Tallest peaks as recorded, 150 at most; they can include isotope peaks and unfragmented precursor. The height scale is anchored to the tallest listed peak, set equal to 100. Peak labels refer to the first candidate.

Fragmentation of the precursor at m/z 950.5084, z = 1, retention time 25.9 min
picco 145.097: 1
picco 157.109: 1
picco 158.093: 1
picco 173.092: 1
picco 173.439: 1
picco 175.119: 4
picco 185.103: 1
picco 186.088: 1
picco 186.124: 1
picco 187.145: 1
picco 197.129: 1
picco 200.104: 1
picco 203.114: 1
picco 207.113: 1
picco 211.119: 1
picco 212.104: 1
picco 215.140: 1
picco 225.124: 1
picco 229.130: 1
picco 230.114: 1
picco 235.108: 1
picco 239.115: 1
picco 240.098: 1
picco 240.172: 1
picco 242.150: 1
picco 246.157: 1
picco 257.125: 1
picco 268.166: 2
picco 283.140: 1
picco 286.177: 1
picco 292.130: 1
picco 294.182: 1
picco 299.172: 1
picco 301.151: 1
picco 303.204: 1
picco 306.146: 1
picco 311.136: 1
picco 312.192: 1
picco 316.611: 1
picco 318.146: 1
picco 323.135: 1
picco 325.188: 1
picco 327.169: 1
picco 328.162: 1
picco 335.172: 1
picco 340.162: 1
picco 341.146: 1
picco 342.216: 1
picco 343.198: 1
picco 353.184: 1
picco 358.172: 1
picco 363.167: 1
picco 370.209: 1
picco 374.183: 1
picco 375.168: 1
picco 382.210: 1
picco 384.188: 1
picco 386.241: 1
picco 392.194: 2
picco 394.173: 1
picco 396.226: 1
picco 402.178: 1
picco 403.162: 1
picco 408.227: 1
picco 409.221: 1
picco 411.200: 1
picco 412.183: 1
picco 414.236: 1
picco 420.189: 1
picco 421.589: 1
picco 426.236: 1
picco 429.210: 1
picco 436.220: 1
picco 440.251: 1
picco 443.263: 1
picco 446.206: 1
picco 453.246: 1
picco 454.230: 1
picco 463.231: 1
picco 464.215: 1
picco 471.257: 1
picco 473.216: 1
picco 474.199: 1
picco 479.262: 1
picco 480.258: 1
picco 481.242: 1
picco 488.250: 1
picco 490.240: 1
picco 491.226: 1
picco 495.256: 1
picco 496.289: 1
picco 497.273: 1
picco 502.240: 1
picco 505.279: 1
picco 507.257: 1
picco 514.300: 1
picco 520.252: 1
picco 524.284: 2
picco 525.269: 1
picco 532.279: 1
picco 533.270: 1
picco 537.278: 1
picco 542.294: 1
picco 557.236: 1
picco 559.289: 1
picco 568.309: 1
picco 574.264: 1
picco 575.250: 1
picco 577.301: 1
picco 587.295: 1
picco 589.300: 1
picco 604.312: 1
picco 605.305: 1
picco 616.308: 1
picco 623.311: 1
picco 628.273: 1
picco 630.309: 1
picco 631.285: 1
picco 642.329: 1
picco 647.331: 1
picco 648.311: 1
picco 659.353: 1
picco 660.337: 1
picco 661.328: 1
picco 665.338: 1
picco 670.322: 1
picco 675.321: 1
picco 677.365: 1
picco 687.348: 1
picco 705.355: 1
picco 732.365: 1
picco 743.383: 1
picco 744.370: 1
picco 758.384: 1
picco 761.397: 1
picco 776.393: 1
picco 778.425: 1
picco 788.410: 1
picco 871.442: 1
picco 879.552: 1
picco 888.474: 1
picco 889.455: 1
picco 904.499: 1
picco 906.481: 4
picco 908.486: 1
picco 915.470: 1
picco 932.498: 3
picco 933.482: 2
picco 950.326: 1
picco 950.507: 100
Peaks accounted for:
- y1, 175.12
- y2, 246.16
- y3, 409.22
- y4, 480.26
- y5, 537.28
- y6, 665.34
- y7, 778.43
- b2, 173.09
- b3, 286.18
- b4, 414.24
- b5, 471.26
- b6, 542.29
- b7, 705.36
- b8, 776.39
- y1-18, 157.11
- y4-17, 463.23
- y5-17, 520.25
- y6-17, 648.31
- y7-17, 761.40
- b4-18, 396.23
- b5-18, 453.25
- b5-17, 454.23
- b6-18, 524.28
- b6-17, 525.27
- b7-18, 687.35
- b8-18, 758.38
- a2, 145.10
- a4, 386.24
- a5, 443.26
- a6, 514.30
- a7, 677.37
- prec-18, 932.50
- prec-17, 933.48
- prec, 950.51
- int. QG-28, 158.09
- int. QG, 186.09
- int. TI-28, 187.15
- int. TI-18, 197.13
- int. AY-28, 207.11
- int. TI, 215.14
- int. AY, 235.11
- int. IQ, 242.15
- int. QGA, 257.13
- int. GAY, 292.13
- int. IQG, 299.17
- int. AYA, 306.15
- int. TIQ-18, 325.19
- int. TIQ, 343.20
- int. GAYA, 363.17
- int. IQGA, 370.21
- int. QGAY, 420.19
Peptide: ATIQGAYAR, secure, 99%
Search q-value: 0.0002
Protein match: Major facilitator superfamily domain-containing protein 10 (MFSD10, Q14728)
Protein's organism: Homo sapiens
Stretches of unproven order: A1-T2

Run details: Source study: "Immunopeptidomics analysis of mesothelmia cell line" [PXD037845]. Sample species: Homo sapiens. The spectra come from peptides that were not subjected to protease digestion. The mass spectrometer was Orbitrap Fusion.